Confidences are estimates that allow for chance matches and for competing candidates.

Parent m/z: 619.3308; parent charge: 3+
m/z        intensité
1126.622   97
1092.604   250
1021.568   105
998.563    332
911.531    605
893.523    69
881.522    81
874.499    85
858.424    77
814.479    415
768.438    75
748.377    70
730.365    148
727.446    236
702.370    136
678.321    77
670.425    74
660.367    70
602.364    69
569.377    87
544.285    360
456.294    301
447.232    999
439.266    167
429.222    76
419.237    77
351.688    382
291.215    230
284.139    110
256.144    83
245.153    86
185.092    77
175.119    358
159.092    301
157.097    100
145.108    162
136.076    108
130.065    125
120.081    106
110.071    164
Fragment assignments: {"b3": 447.232, "y9": 911.531, "y8": 814.479, "b4": 544.285, "y1": 175.119, "y10": 998.563, "imm W": 159.092, "y4": 456.294, "y7": 727.446, "y4-17": 439.266, "cleaved tag": 145.108, "b5": 730.365, "a5": 702.370, "int PW": 284.139, "int SP-28": 157.097, "y11": 1126.622, "y5": 569.377, "int PW-28": 256.144, "int SP": 185.092, "a3": 419.237, "b6": 858.424, "b3-18": 429.222, "y6": 670.425, "y9-18": 893.523}
Best match: [+144.1021]-TSNPWQSPSGTLPALR (very strong)
Modified residues: an iTRAQ 4-plex tag on the N-terminus
Elemental formula: C79[13C]3H130N23[15N]O25
Mass error: -0.2 ppm
Matched intensity: 72%
Cleavages seen: 11 of 15
Taxon: Mus musculus
Measured neutral mass: 1854.971 Da
Order not shown by the fragments: T1-N3, P13-L15

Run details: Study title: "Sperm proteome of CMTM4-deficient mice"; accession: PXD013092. organism=Mus musculus. Recorded for this sample: material: sperm; itraq mix: Cmtm4 knockout and wild type. Peptides were generated by digestion with trypsin. Instrument for these spectra: Q Exactive.